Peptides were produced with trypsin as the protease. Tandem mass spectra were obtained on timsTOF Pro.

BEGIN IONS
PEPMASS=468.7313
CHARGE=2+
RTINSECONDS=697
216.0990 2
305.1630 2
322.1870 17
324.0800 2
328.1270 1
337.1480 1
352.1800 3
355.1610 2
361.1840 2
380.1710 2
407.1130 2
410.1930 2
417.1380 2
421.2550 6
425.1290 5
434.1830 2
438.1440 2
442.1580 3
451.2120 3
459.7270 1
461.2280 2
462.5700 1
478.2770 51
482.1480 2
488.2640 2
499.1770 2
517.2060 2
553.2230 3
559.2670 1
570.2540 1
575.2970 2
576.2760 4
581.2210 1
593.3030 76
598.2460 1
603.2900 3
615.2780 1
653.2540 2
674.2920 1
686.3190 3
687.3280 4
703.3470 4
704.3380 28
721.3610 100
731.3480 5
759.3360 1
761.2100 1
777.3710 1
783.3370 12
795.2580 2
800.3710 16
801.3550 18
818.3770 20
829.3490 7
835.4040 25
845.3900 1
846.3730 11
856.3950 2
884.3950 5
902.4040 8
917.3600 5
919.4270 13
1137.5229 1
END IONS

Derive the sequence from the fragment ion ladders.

Precursor m/z = 468.7313, charge = 2+, neutral mass = 935.448 Da.

The y series goes from the C-terminus, and its starting value is water plus a proton (19.018):
y2 322.1870: +303.1692 = tentatively F + R, order unknown
y3 421.2550: +99.0680 = V
y4 478.2770: +57.0220 = G
y5 593.3030: +115.0260 = D
y6 721.3610: +128.0580 = Q
y7 835.4040: +114.0430 = N
From: last y ion; to: whole peptide (MH+); difference: 101.05 = T

Take a proton (1.007) as the start and read the b series from the N-terminus:
b2 216.0990: +215.0917 = tentatively N + T, or Q + S, order unknown
b ion 615.2780: +399.1790 = residues not identified by this step
The gap from the last b ion to the whole peptide (MH+, less water) is 303.17, which corresponds to tentatively F + R, order unknown

That gives TNQDGV[303.1692]; these steps do not settle the rest.

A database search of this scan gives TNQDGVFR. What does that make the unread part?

- FR: calculated 303.170, observed 303.1692
Calculated mass 935.446 Da; observed 935.448 Da.

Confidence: 99%
Annotated peaks: 721.36 (y6), 593.30 (y5), 478.28 (y4), 704.34 (y6-NH3), 835.40 (y7), 818.38 (y7-NH3), 322.19 (y2), 421.26 (y3), 703.35 (y6-H2O), 576.28 (y5-NH3), 442.16 (b4-NH3), 352.18 (y6-H2O²⁺), 575.30 (y5-H2O), 361.18 (y6²⁺), 499.18 (b5-NH3), 216.10 (b2), 305.16 (y2-NH3), 459.73 (p-H2O²⁺), 615.28 (b6), 598.25 (b6-NH3)